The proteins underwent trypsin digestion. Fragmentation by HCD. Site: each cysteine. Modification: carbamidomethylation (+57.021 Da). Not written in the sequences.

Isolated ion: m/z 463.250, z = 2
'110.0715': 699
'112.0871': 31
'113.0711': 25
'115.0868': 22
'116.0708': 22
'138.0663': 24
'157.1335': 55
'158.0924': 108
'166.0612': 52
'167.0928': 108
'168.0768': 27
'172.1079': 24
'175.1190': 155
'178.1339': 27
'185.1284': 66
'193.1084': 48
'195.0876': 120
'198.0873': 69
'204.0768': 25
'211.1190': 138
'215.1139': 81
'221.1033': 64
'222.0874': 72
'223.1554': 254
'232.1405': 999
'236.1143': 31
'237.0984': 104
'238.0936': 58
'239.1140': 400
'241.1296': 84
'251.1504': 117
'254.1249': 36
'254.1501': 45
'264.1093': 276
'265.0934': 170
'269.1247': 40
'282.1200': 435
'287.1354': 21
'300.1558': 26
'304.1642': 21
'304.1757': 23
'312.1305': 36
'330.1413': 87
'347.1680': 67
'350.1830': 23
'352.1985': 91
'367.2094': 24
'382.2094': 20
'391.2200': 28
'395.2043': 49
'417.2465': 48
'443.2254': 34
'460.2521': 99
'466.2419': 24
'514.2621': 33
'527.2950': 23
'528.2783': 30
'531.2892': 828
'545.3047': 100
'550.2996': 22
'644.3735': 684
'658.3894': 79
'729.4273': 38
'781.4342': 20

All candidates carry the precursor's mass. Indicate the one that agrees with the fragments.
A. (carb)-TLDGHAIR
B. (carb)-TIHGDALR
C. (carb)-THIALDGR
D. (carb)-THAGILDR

C, that is, (carb)-THIALDGR.

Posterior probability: 99%
Peak identities:
110.0715  immonium H
112.0871  immonium R-NH3
157.1335  internal IA-CO
158.0924  y1-NH3
175.1190  y1
185.1284  internal IA
215.1139  y2-NH3
223.1554  internal HI-CO
232.1405  y2
251.1504  internal HI
254.1249  a2
264.1093  b2-H2O
282.1200  b2
300.1558  internal ALD
330.1413  y3-NH3
347.1680  y3
367.2094  a3
391.2200  y7++
395.2043  b3
443.2254  y4-NH3
460.2521  y4
466.2419  b4
514.2621  y5-NH3
531.2892  y5
644.3735  y6
781.4342  y7